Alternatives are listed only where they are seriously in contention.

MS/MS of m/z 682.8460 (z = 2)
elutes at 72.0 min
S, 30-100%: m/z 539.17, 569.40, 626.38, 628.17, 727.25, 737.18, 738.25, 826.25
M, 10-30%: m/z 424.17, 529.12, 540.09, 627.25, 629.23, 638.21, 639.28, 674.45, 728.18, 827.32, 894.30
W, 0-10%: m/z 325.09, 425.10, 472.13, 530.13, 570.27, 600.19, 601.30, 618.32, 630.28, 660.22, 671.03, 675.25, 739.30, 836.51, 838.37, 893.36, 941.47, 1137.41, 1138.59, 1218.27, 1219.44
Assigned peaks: 424.17 = y3; 539.17 = y4; 638.21 = y5; 737.18 = y6; 836.51 = y7; 893.36 = y8; 1137.41 = y10; 569.40 = y10++; 626.38 = y11++; 325.09 = b3; 472.13 = b4; 529.12 = b5; 628.17 = b6; 727.25 = b7; 826.25 = b8; 941.47 = b9; 600.19 = a6; 425.10 = y3 isotope; 530.13 = b5 isotope; 540.09 = y4 isotope; 629.23 = b6 isotope; 639.28 = y5 isotope; 728.18 = b7 isotope; 738.25 = y6 isotope; 827.32 = b8 isotope; 1138.59 = y10 isotope
Plausible peptides: {"[+42.0106]-ANPFGVVVDNYK": "almost certain"}
Mods: acetylation on the N-terminus | Mass error: +0.2 ppm | Matched intensity: 87% | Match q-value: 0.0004 | Observed mass: 1363.677 Da | Stretches of unproven order: N10-K12

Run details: The proteins underwent trypsin digestion. Fragmentation method: CID. Expect fragment mass errors of up to 0.5 m/z.